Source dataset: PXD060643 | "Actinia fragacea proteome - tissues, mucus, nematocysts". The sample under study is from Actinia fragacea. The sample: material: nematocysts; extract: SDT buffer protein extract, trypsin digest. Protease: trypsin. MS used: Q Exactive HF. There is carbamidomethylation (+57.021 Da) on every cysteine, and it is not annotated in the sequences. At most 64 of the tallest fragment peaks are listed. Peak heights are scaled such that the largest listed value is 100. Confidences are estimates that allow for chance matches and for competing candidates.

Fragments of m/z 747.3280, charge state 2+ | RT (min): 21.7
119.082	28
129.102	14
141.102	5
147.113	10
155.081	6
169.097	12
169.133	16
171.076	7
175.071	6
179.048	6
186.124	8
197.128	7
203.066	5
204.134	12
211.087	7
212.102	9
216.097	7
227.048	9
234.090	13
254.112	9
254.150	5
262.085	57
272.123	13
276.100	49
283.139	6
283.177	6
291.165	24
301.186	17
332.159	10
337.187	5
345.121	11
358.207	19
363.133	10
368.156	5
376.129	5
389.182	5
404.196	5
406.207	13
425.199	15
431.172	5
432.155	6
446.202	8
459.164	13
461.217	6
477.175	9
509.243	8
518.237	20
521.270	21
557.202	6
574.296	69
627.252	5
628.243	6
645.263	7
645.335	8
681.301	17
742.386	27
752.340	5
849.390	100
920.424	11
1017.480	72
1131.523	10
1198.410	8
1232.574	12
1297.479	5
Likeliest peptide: TCTNPPPAHGGKPC
Probability: 90%
Also possible: n/a
Modifications: only the fixed ones | Formula: C61H96N20O20S2 | Precursor mass error: -9.1 ppm | Share of listed intensity explained: 37% | Observed mass: 1492.641 Da | Cleavage: one end was not made by the enzyme | Order not shown by the fragments: T1-C2, P6-H9
Fragment matches:
1017.480 y10
262.085 b2
276.100 y2
518.237 y5
406.207 int NPPP
234.090 a2
459.164 b4-H2O
1232.574 y12
920.424 y9
345.121 b3-H2O
363.133 b3
1131.523 y11
477.175 b4
509.243 y10++
179.048 y1
557.202 b5-NH3
283.177 int GKP
461.217 y4
376.129 int CTN
404.196 y3